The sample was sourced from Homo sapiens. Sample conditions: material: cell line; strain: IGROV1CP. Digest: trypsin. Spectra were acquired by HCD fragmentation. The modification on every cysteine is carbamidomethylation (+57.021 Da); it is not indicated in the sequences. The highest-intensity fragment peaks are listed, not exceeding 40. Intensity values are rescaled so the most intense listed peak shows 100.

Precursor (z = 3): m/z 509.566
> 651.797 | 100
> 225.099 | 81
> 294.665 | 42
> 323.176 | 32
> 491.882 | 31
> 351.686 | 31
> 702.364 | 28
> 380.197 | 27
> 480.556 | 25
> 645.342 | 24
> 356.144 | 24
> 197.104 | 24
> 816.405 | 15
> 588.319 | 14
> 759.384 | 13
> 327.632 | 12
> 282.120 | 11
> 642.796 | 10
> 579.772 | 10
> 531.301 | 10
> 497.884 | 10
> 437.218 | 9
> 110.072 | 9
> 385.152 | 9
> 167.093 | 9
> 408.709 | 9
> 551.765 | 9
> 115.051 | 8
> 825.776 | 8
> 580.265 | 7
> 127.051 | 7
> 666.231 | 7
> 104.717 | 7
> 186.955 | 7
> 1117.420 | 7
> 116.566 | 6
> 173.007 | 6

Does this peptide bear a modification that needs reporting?
The answer is no.

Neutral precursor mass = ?
The m/z less the proton mass (1.00728), all multiplied by 3, is 1525.676 Da.

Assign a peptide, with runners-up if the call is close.
SHGSGGGGGGGGGGGGGNRK (prob. 99%)

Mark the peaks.
| m/z | ion |
|---|---|
| 110.072 | immonium H |
| 115.051 | internal-GG |
| 197.104 | a(2) |
| 225.099 | b(2) |
| 282.120 | b(3) |
| 294.665 | y(6)²⁺ |
| 323.176 | y(7)²⁺ |
| 327.632 | b(9)²⁺ |
| 351.686 | y(8)²⁺ |
| 356.144 | b(10)²⁺ |
| 380.197 | y(9)²⁺ |
| 408.709 | y(10)²⁺ |
| 437.218 | y(11)²⁺ |
| 480.556 | y(19)³⁺ |
| 531.301 | y(5) |
| 579.772 | y(16)²⁺ |
| 588.319 | y(6) |
| 642.796 | y(18)-H2O²⁺ |
| 645.342 | y(7) |
| 651.797 | y(18)²⁺ |
| 702.364 | y(8) |
| 759.384 | y(9) |
| 816.405 | y(10) |